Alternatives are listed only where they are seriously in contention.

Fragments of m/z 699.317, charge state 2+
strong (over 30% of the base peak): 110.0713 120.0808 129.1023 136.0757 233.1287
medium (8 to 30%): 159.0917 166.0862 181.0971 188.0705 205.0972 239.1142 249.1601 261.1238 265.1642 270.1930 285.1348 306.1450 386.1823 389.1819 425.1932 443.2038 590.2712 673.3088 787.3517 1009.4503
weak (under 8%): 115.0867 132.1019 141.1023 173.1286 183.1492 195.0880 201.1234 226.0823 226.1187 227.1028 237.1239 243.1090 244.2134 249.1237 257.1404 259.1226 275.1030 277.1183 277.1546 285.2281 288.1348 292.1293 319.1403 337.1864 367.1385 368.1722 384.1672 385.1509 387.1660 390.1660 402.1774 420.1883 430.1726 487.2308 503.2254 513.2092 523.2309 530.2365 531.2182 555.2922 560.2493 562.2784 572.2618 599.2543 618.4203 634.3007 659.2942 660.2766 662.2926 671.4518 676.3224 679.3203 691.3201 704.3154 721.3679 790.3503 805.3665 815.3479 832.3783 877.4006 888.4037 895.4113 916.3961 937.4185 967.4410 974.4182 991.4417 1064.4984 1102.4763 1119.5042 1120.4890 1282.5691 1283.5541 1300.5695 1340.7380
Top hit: PYQNGFTFHTW (prob. 99%)
Molecular formula: C68H84N16O17 | Calculated monoisotopic mass: 1396.6200 Da | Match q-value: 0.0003 | Neutral mass: 1396.619 Da
Ions assigned: 205.0972 is y1 +W | 306.1450 is y2 +T | 443.2038 is y3 +H | 590.2712 is y4 +F | 691.3201 is y5 +T | 895.4113 is y7 +GF | 1009.4503 is y8 +N | 1300.5695 is y10 +YQ | 261.1238 is b2 +PY | 389.1819 is b3 +Q | 503.2254 is b4 +N | 560.2493 is b5 +G | 288.1348 is y2-H2O | 425.1932 is y3-H2O | 572.2618 is y4-H2O | 673.3088 is y5-H2O | 877.4006 is y7-H2O | 991.4417 is y8-H2O | 1119.5042 is y9-H2O | 1120.4890 is y9-NH3 | 1282.5691 is y10-H2O | 1283.5541 is y10-NH3 | 790.3503 is b7-H2O | 937.4185 is b8-H2O | 233.1287 is a2 | 239.1142 is int(HT) | 243.1090 is int(QN) | 249.1237 is int(FT) | 257.1404 is int(FH-CO) | 285.1348 is int(FH) | 292.1293 is int(YQ) | 319.1403 is int(NGF) | 368.1722 is int(TFH-H2O) | 386.1823 is int(TFH) | 420.1883 is int(NGFT) | 487.2308 is int(TFHT) | 110.0713 is imm H | 120.0808 is imm F | 136.0757 is imm Y | 159.0917 is imm W

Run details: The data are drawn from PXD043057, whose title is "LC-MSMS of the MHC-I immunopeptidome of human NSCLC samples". The biological source of the sample is Homo sapiens. Experimental condition: material: lung tumor tissue; clinical group: non-small cell lung carcinoma; extract: MHC class I immunoprecipitation (W6/32), eluted peptides. Take into account that no protease digestion was applied to these peptides. Instrument for these spectra: orbitrap.